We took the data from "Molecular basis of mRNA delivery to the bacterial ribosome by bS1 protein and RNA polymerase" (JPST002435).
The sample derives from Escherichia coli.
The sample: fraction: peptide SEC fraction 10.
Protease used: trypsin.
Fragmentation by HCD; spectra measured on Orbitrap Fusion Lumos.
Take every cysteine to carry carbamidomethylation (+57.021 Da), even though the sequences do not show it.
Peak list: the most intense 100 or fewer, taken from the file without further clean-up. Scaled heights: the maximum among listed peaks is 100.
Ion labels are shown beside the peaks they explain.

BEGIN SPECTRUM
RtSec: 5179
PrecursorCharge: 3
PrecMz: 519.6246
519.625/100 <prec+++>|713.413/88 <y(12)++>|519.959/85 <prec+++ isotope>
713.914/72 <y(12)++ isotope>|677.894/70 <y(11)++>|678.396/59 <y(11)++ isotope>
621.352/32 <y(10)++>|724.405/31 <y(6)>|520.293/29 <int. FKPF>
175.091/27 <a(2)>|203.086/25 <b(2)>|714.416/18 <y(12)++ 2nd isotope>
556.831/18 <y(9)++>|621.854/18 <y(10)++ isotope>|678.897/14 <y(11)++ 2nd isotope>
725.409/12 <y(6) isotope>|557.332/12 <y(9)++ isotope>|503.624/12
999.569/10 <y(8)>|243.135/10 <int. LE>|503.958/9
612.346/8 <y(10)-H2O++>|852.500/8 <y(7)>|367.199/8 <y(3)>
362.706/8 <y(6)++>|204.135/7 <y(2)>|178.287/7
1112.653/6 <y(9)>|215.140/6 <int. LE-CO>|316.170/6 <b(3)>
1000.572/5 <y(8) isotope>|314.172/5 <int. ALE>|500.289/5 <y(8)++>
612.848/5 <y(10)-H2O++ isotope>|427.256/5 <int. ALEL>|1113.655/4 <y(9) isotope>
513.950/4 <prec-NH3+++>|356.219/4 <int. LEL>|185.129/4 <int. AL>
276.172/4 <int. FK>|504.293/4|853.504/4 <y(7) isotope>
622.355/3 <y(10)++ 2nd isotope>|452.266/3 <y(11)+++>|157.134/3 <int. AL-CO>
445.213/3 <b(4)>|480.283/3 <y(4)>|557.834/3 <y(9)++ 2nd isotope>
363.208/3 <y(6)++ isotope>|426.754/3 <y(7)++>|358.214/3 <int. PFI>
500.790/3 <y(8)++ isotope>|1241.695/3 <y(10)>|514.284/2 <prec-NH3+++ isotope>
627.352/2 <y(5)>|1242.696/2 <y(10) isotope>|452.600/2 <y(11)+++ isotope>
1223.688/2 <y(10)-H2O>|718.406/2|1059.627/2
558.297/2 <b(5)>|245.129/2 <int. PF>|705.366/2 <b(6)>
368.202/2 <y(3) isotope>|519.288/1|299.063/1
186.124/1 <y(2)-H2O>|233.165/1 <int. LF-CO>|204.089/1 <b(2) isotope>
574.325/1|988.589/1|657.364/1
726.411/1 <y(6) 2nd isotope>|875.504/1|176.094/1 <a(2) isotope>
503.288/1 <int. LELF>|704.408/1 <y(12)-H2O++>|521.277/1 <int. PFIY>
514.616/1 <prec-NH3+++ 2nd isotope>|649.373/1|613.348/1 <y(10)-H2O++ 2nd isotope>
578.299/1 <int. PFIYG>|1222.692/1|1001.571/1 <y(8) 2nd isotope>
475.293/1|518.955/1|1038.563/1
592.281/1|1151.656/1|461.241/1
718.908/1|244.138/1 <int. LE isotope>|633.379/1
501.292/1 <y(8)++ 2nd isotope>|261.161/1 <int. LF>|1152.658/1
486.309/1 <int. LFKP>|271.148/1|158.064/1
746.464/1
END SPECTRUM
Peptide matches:
1. MALELFKPFIYGK [almost certain]
Precursor mass error: +3.0 ppm
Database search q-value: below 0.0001
Protein: DNA-directed RNA polymerase subunit beta' (rpoC, P0A8T8)
Position in protein: 372-384
Taxon: Escherichia coli
Measured neutral mass: 1555.852 Da
Order not shown by the fragments: G12-K13